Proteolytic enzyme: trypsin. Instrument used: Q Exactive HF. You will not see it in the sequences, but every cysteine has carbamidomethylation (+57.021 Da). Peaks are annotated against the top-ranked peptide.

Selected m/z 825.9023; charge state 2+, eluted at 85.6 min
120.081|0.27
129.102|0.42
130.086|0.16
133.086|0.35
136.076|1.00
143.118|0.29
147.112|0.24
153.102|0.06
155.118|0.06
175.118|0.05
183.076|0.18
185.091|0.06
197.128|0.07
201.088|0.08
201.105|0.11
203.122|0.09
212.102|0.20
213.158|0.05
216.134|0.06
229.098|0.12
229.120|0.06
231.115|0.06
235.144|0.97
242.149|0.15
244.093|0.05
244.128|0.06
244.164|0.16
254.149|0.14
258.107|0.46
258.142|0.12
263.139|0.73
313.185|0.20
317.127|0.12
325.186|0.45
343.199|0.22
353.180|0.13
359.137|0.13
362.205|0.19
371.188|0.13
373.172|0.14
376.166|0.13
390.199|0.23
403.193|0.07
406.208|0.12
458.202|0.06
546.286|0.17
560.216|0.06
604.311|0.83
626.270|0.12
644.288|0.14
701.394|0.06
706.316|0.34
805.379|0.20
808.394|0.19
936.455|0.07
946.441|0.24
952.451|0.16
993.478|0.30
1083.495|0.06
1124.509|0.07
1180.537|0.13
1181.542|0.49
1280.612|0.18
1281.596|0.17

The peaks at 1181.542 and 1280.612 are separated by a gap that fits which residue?
For a gap of 99.070, the match is valine (V), with residue mass 99.068.

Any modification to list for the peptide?
No, there is none to report.

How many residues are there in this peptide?
Peptide length = 17 residues.

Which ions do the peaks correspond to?
147.112	y(1)+
406.208	y(3)+
604.311	y(5)+
808.394	y(7)+
936.455	y(9)+
993.478	y(10)+
1124.509	y(11)+
1181.542	y(12)+
1280.612	y(13)+
201.088	b(2)+
258.107	b(3)+
371.188	b(4)+
129.102	y(1)-H2O+
130.086	y(1)-NH3+
183.076	b(2)-H2O+
353.180	b(4)-H2O+
343.199	a(4)+
242.149	internal AGI
317.127	internal MGGA
359.137	internal PTC
403.193	internal GFPT
458.202	internal PTCV
120.081	F immonium
1281.596	y(13)+ isotope

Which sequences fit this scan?
EAGIVGMGGAGFPTCVK
Confidence: 99%
Other contenders: nothing close

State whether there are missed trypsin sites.
No.

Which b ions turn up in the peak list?
b2, b3 and b4.

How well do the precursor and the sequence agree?
Theoretical m/z 825.9026; mass error -0.3 ppm.